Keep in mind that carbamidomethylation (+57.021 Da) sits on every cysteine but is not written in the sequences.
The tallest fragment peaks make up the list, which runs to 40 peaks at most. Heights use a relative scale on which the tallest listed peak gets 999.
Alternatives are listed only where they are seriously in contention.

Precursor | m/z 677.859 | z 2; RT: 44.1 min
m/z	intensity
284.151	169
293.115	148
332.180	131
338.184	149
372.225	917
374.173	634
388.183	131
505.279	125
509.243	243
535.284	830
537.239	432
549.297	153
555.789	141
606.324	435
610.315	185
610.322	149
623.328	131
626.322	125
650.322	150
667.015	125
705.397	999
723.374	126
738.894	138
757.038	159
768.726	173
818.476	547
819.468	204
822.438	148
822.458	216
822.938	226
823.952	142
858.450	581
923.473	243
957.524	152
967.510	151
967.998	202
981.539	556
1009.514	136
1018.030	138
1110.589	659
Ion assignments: 372.225 y3 +PQK | 535.284 y4 +Y | 606.324 y5 +A | 705.397 y6 +V | 818.476 y7 +I | 981.539 y8 +Y | 1110.589 y9 +E | 555.789 y9 2+ | 374.173 b3 +LME | 537.239 b4 +Y | 650.322 b5 +I | 509.243 a4 | 293.115 internal EY
Candidate: LMEYIVAYPQK, firm
PTMs: none
Backbone bonds with an ion: 7 of 10
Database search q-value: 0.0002
Source protein: Uncharacterized protein (NEF87_002734, A0ABY6HSG6)
Residues: 126-136
Measured neutral mass: 1353.703 Da
Residues whose order the peaks leave open: L1-M2, P9-K11

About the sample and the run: Species: Candidatus Lokiarchaeum ossiferum. The sample: material: formaldehyde-crosslinked cell lysate; treatment: IgG beads (control); extract: immunoprecipitation, on-bead digest. The protease used was trypsin. Run on timsTOF HT.